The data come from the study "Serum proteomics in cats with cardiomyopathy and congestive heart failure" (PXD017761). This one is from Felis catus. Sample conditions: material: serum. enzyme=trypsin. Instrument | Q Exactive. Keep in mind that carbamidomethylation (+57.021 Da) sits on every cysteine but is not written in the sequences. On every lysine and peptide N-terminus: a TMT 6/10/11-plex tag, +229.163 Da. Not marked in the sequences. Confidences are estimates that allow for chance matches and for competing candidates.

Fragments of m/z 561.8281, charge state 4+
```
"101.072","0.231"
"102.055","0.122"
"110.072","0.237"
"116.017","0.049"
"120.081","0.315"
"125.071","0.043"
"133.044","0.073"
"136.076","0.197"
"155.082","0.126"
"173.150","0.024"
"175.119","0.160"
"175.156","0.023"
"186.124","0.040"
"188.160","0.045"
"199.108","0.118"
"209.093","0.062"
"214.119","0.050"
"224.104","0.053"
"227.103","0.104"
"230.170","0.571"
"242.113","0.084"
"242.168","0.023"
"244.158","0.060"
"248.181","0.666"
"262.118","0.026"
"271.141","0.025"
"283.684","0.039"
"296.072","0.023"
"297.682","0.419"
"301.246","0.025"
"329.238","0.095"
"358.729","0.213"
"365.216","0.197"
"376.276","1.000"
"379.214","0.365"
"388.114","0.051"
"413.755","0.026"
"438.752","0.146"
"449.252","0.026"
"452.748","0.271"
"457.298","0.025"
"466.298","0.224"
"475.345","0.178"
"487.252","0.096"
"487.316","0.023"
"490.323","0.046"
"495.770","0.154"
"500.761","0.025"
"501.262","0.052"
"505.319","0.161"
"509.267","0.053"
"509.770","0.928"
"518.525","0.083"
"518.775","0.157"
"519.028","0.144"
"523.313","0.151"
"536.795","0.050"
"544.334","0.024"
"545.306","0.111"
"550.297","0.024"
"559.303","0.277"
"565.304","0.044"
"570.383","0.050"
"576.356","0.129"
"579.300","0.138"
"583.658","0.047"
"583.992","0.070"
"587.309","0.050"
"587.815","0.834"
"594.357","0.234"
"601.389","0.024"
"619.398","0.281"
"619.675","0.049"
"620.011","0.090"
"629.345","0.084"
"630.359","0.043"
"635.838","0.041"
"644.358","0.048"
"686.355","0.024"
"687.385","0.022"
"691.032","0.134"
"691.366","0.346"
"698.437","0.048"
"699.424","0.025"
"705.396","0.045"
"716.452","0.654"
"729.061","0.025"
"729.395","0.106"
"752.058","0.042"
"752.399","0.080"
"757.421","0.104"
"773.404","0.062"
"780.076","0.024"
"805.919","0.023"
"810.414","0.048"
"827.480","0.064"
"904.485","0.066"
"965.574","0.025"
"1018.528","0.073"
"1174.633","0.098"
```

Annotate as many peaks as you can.
376.28 [y1]; 475.35 [y2]; 619.40 [y4]; 716.45 [y5]; 358.73 [y5 2+]; 329.24 [b1]; 466.30 [b2]; 594.36 [b3]; 297.68 [b3 2+]; 757.42 [b4]; 379.21 [b4 2+]; 904.49 [b5]; 452.75 [b5 2+]; 1018.53 [b6]; 509.77 [b6 2+]; 559.30 [b7 2+]; 1174.63 [b8]; 587.82 [b8 2+]; 644.36 [b9 2+]; 601.39 [y4-H2O]; 698.44 [y5-H2O]; 699.42 [y5-NH3]; 827.48 [y6-NH3]; 413.76 [y6-H2O 2+]; 500.76 [b6-H2O 2+]; 550.30 [b7-H2O 2+]; 579.30 [b8-NH3 2+]; 635.84 [b9-NH3 2+]; 301.25 [a1]; 155.08 [internal PG]; 186.12 [internal NV-CO]; 214.12 [internal NV]; 224.10 [internal PGS-H2O]; 242.11 [internal PGS]; 262.12 [internal FN]; 271.14 [internal NVG]; 101.07 [imm Q]; 110.07 [imm H]; 120.08 [imm F]; 136.08 [imm Y]; 230.17 [tag ion]

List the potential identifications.
VHQYFNVGLIQPGSVK [0.99]

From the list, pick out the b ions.
b1, b2, b3, b4, b5, b6, b7, b8 and b9.

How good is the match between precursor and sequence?
Theoretical m/z 561.8281; mass error 0.0 ppm.